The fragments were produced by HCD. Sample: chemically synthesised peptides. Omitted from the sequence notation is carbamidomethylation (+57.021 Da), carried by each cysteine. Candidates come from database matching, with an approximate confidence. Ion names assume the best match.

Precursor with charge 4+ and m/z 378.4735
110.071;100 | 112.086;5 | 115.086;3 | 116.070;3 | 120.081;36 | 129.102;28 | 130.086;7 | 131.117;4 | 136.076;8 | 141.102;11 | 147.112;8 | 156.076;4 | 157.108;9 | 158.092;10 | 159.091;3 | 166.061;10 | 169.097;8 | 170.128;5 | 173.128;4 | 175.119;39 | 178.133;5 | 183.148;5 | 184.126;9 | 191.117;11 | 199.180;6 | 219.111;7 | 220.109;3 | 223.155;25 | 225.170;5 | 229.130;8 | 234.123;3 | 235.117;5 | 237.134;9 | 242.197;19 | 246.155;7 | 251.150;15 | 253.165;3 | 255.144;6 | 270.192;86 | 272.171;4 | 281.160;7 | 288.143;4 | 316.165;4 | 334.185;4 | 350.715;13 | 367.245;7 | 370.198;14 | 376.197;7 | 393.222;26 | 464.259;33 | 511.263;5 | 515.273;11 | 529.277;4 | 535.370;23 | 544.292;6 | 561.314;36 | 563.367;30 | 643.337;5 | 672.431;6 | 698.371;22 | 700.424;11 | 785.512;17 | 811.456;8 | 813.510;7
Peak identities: 175.12 -> y1+ +R, 246.16 -> y2+ +A, 393.22 -> y3+ +F, 464.26 -> y4+ +A, 561.31 -> y5+ +P, 281.16 -> y5++, 698.37 -> y6+ +H, 811.46 -> y7+ +I, 270.19 -> b2+ +RL, 367.25 -> b3+ +P, 184.13 -> b3++, 563.37 -> b5+ +PV, 700.42 -> b6+ +H, 350.72 -> b6++, 813.51 -> b7+ +I, 157.11 -> y1-H2O+, 158.09 -> y1-NH3+, 229.13 -> y2-NH3+, 376.20 -> y3-NH3+, 544.29 -> y5-NH3+, 253.17 -> b2-NH3+, 242.20 -> a2+, 535.37 -> a5+, 672.43 -> a6+, 785.51 -> a7+, 141.10 -> internal PA-CO, 169.10 -> internal PA, 191.12 -> internal AF-CO, 219.11 -> internal AF, 223.16 -> internal HI-CO, 235.12 -> internal HP, 237.13 -> internal VH, 251.15 -> internal HI, 316.17 -> internal PAF, 334.19 -> internal PVH, 110.07 -> immonium H, 112.09 -> immonium R-NH3, 120.08 -> immonium F
Best match: RLPPVHIHPAFAR
Confidence in the match: almost certain
Molecular formula: C71H111N23O14
Calculated monoisotopic mass: 1509.8681 Da
Precursor mass error: -2.1 ppm
Intensity explained: 80%
Backbone bonds with an ion: 10 of 12
Neutral mass: 1509.865 Da